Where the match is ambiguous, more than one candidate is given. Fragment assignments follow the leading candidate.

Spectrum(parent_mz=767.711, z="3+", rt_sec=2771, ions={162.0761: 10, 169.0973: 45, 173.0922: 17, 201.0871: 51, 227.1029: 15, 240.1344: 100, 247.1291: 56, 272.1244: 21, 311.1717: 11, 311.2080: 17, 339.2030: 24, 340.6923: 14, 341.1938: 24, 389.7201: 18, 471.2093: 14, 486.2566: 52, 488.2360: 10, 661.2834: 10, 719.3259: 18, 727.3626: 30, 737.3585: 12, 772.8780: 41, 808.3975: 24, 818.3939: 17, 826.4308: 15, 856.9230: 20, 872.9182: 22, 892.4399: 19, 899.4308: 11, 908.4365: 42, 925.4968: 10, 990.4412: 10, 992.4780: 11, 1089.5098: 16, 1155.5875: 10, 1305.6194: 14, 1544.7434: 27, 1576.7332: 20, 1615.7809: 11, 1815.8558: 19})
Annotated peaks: y2 +VE at 247.1291, y5 +PAA at 486.2566, b2 +AE at 201.0871, b3 +A at 272.1244, b6 +PEY at 661.2834, b9 +TEV at 990.4412, b10 +V at 1089.5098, b14 at 1576.7332, b16^2 +PA at 872.9182, b17 +A at 1815.8558, b17^2 at 908.4365, b19^2 +PA at 992.4780, b17-H2O^2 at 899.4308, a2 at 173.0922, PAA internal at 240.1344, AAPA internal at 311.1717, PAAV internal at 339.2030, KTEE internal at 488.2360, PEYTEV internal at 719.3259
Leading candidate: AEAPEYTEVVKTEEPAAPAAVE - 90%
Calculated mass: 2300.1060 Da; Explained intensity: 56%; Cleavages seen: 10 of 21; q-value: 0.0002; Source protein: Uncharacterized protein (LOC112275815, A9SVQ5); Taxon: Physcomitrium patens; Measured neutral mass: 2300.111 Da

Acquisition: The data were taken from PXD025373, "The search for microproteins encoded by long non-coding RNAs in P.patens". Taxon: Physcomitrium patens. Endogenous peptide extraction as described previously; LC-MS/MS on a Q Exactive HF. Sample details: material: gametophore; extract: endogenous peptides. Digestion enzyme: none used. Spectra were recorded on Q Exactive HF using HCD fragmentation.